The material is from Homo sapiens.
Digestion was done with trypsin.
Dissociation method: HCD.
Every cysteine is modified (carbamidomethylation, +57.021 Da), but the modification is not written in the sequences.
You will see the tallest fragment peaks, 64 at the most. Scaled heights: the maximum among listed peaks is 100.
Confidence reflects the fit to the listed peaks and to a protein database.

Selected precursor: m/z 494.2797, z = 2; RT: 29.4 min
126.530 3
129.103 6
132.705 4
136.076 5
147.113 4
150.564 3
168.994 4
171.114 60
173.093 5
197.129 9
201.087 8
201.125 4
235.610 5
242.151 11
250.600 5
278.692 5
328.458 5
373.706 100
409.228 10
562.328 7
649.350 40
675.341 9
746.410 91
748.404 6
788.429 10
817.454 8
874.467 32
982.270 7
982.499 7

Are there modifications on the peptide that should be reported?
The answer is no.

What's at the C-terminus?
K = lysine.

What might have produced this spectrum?
LGAPSSTQVK
Confidence in the match: 99%
Runners-up: none found

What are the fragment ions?
147.11,y1
562.33,y5
649.35,y6
746.41,y7
373.71,y7 2+
817.45,y8
409.23,y8 2+
874.47,y9
171.11,b2
242.15,b3
129.10,y1-H2O

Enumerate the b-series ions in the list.
b2 and b3.

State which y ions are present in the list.
y1, y5, y6, y7, y8 and y9.